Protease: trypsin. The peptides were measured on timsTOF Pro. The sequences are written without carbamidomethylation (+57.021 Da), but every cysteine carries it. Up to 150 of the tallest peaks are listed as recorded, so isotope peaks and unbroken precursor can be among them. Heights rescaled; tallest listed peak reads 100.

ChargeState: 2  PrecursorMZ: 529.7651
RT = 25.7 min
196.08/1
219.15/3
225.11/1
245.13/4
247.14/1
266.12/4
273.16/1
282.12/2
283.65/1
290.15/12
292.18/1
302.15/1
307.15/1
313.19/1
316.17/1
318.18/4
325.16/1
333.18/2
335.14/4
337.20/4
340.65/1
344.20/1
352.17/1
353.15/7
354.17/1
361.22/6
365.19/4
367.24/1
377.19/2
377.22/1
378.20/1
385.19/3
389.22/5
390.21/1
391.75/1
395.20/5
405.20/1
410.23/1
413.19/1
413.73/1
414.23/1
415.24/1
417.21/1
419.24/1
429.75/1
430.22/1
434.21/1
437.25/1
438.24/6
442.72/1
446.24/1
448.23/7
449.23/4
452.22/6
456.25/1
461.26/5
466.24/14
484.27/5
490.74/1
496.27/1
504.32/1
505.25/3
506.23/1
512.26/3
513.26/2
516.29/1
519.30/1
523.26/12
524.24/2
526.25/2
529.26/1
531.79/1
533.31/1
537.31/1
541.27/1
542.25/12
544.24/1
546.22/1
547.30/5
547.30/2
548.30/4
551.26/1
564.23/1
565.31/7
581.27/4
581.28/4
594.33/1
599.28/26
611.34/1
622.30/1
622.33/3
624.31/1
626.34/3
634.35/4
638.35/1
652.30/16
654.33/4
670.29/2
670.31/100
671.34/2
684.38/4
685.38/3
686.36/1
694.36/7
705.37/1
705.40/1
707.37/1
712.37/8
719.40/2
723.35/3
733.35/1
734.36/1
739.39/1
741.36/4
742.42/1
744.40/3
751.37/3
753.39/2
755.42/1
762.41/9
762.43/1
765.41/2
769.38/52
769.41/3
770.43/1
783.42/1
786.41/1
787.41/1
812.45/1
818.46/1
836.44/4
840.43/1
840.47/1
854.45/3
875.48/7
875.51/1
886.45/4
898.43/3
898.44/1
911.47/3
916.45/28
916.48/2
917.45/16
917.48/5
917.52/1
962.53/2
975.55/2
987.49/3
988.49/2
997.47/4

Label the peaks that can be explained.
internal-AGH (266.12), b3 (290.15), internal-AFV (318.18), a4 (361.22), internal-VAGH (365.19), y8++ (385.19), b4 (389.22), internal-GHSL (395.20), y4 (405.20), y5-H2O (524.24), y5 (542.25), y6-H2O (581.27), y6 (599.28), a7 (626.34), y7-H2O (652.30), b7 (654.33), y7 (670.31), b8-H2O (723.35), b8 (741.36), y8-H2O (751.37), y8 (769.38), b9-H2O (836.44), b9 (854.45), y9-H2O (898.44), b10 (911.47), y9 (916.45), y9 isotope (917.45), y10 (987.49), y10 isotope (988.49)

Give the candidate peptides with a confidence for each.
  AAFVAGHSLGE	confident

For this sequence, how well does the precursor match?
The error is -3.4 ppm relative to the theoretical m/z of 529.7669.